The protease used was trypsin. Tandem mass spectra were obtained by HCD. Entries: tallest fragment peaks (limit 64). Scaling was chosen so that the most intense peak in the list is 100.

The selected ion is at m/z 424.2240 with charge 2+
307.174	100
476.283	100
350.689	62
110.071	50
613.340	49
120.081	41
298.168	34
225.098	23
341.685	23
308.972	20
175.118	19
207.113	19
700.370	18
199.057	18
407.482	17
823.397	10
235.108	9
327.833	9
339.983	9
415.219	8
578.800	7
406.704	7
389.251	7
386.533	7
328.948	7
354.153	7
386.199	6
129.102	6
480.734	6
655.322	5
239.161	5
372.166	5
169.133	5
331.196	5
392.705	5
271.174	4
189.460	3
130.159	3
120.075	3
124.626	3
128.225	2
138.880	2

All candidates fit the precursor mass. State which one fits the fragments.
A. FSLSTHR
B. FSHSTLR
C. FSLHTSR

Answer: B

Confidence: 98%
Explained peaks:
y1+ 175.118
y3+ 389.251
y4+ 476.283
y5+ 613.340
y5++ 307.174
y6+ 700.370
y6++ 350.689
b2+ 235.108
b3+ 372.166
y2-NH3+ 271.174
y5-H2O++ 298.168
y6-H2O++ 341.685
b3-H2O+ 354.153
b6-H2O+ 655.322
a2+ 207.113
parent-H2O++ 415.219
int. SH 225.098
Imm-H 110.071
Imm-F 120.081